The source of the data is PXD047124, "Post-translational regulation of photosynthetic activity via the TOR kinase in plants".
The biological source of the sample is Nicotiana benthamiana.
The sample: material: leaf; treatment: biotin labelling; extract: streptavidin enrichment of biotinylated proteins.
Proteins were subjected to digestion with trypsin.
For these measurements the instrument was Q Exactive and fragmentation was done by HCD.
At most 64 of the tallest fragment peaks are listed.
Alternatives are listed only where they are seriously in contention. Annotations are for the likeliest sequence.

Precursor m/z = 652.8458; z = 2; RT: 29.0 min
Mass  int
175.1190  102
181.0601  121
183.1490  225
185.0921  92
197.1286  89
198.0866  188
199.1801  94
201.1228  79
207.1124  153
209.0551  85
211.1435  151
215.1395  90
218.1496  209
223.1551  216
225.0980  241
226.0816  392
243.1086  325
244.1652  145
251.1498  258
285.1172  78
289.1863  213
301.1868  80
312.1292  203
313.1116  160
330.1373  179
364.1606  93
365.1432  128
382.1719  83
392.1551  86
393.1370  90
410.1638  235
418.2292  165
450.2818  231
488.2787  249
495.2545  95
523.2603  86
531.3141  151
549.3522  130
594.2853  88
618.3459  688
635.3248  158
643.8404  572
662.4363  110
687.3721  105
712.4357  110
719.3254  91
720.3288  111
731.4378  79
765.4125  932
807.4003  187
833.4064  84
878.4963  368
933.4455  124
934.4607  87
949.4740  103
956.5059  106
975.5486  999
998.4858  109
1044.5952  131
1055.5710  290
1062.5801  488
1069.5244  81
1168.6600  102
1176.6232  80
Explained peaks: 218.1496 = y2; 289.1863 = y3; 418.2292 = y4; 531.3141 = y5; 618.3459 = y6; 765.4125 = y7; 878.4963 = y8; 975.5486 = y9; 488.2787 = y9++; 1062.5801 = y10; 1176.6232 = y11; 243.1086 = b2; 330.1373 = b3; 201.1228 = y2-NH3; 225.0980 = b2-H2O; 226.0816 = b2-NH3; 312.1292 = b3-H2O; 313.1116 = b3-NH3; 410.1638 = b4-NH3; 998.4858 = b9-H2O; 1069.5244 = b10-H2O; 643.8404 = p-H2O++; 183.1490 = int(PL-CO); 185.0921 = int(SP); 211.1435 = int(PL); 687.3721 = int(PLFSLE)
Peptide call: QNSPLFSLEAAK
How sure: 99%
Calculated monoisotopic mass: 1303.6772 Da | Mass error: -0.1 ppm